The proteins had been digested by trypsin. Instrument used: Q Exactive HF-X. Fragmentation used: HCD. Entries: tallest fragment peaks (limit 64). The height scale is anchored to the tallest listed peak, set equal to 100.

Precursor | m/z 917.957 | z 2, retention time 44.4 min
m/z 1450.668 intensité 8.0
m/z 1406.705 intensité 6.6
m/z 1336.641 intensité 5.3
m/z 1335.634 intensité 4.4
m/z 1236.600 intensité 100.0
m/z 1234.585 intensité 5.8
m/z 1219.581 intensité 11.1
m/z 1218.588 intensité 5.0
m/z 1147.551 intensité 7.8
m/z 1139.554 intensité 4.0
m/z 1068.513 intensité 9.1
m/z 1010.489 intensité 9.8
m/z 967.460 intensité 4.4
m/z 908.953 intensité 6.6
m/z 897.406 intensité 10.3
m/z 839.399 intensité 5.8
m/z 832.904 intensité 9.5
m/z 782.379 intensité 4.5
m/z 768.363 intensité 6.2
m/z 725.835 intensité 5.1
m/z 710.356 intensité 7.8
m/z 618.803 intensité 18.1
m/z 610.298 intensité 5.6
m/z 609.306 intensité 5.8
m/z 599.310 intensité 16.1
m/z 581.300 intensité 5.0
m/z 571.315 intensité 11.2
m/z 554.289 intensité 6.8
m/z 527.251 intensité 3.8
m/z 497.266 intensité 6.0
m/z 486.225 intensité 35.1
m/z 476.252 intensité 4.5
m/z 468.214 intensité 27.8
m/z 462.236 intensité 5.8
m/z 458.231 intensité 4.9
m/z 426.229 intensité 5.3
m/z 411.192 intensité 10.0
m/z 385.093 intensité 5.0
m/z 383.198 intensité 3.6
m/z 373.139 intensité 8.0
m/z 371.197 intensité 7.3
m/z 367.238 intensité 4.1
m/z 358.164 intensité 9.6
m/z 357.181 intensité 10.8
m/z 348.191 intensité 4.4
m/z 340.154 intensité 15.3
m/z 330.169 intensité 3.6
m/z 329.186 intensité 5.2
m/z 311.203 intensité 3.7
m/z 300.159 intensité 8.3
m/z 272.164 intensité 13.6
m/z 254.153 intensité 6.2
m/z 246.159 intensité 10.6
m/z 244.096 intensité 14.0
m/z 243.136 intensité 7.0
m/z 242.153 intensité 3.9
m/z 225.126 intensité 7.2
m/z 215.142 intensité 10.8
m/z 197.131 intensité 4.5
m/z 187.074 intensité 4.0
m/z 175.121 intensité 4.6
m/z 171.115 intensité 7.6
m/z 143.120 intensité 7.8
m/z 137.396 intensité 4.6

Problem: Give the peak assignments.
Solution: int(GL-CO) 143.120 | int(GL) 171.115 | int(DA) 187.074 | a2 215.142 | b2-H2O 225.126 | int(AGL) 242.153 | b2 243.136 | int(DAG) 244.096 | int(LDA) 300.159 | a3 330.169 | b3-H2O 340.154 | y3 348.191 | int(LDAG) 357.181 | b3 358.164 | b4-H2O 411.192 | a5 458.231 | y4 462.236 | b5-H2O 468.214 | b5 486.225 | int(PATQE) 527.251 | a6 571.315 | b6-H2O 581.300 | b6 599.310 | y5 609.306 | y11++ 618.803 | y6 710.356 | y7 839.399 | p-H2O++ 908.953 | y8 967.460 | y9 1068.513 | y10 1139.554 | y11-H2O 1218.588 | y11-NH3 1219.581 | y11 1236.600 | y13 1406.705

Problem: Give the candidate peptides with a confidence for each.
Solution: ELDAGLPATQETFNSNK, confident, 99%

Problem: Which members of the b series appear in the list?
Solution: b2, b3, b5 and b6.

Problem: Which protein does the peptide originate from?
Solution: DNA-directed RNA polymerase subunit omega (rpoZ, A0AB35FXF4, Leuconostoc gelidum), residues 30 to 46.